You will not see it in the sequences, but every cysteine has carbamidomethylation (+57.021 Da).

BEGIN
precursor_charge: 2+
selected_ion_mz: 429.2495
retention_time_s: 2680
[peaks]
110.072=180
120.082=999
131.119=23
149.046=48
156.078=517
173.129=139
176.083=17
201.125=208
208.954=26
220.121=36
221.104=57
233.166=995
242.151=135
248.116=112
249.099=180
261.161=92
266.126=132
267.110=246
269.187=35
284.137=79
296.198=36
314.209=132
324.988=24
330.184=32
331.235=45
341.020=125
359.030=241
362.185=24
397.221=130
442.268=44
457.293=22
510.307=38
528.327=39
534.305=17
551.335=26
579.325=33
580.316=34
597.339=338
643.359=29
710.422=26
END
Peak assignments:
m/z 156.078: y1
m/z 284.137: y2
m/z 397.221: y3
m/z 510.307: y4
m/z 597.339: y5
m/z 710.422: y6
m/z 261.161: b2
m/z 266.126: y2-18
m/z 267.110: y2-17
m/z 579.325: y5-18
m/z 580.316: y5-17
m/z 330.184: b3-18
m/z 233.166: a2
m/z 173.129: internal IS-28
m/z 201.125: internal IS
m/z 242.151: internal LQ
m/z 296.198: internal ISL-18
m/z 314.209: internal ISL
m/z 442.268: internal SLLQ
m/z 110.072: immonium H
m/z 120.082: immonium F
Suggested sequence: FISLLQH
How sure: tentative
Other candidates: FLSILQH - tentative
Measured neutral mass: 856.484 Da

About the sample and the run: Species of origin: Homo sapiens. Fragmented by HCD.